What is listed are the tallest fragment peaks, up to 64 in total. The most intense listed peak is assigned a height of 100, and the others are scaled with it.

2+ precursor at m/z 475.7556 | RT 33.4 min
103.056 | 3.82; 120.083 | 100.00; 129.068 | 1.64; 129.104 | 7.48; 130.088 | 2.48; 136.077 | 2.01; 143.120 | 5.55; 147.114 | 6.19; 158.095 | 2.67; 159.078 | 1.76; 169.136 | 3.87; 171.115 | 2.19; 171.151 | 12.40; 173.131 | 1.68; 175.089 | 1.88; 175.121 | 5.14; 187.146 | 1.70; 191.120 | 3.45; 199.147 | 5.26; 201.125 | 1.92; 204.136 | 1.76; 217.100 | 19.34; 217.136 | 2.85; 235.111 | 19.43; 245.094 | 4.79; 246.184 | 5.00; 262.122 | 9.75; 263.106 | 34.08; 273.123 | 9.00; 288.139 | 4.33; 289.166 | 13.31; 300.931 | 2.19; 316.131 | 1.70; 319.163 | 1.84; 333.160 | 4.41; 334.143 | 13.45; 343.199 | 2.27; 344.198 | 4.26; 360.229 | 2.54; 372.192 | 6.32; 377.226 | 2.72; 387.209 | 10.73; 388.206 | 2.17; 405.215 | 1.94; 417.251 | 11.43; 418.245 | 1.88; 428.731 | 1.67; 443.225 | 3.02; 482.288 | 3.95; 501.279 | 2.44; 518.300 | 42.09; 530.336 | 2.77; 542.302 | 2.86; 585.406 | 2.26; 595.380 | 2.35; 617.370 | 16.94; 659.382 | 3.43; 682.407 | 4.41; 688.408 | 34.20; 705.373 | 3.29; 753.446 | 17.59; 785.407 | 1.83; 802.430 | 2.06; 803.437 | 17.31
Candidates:
1. FN[+0.9840]AVTGNVK, probability 99%
Mods: deamidation on N2 | Elemental formula: C42H67N11O14 | Calculated monoisotopic mass: 949.4869 Da | Intensity explained: 66% | Bonds covered: 8 of 8 | Measured neutral mass: 949.497 Da
What each peak is: 120.083: immonium F | 129.104: y1-18 | 130.088: y1-17 | 143.120: internal-AV-28 | 147.114: y1 | 159.078: internal-TG | 171.115: internal-AV | 173.131: internal-VT-28 | 201.125: internal-VT | 235.111: a2 | 245.094: b2-18 | 246.184: y2 | 263.106: b2 | 273.123: internal-TGN | 316.131: b3-18 | 334.143: b3 | 343.199: y3-17 | 360.229: y3 | 372.192: internal-VTGN | 417.251: y4 | 518.300: y5 | 617.370: y6 | 688.408: y7 | 803.437: y8

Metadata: Sample details: material: bacterial cells; medium: meat simulation medium; time: exponential growth phase. The digesting enzyme was trypsin. Precursors were fragmented using HCD; instrument: Q Exactive HF-X.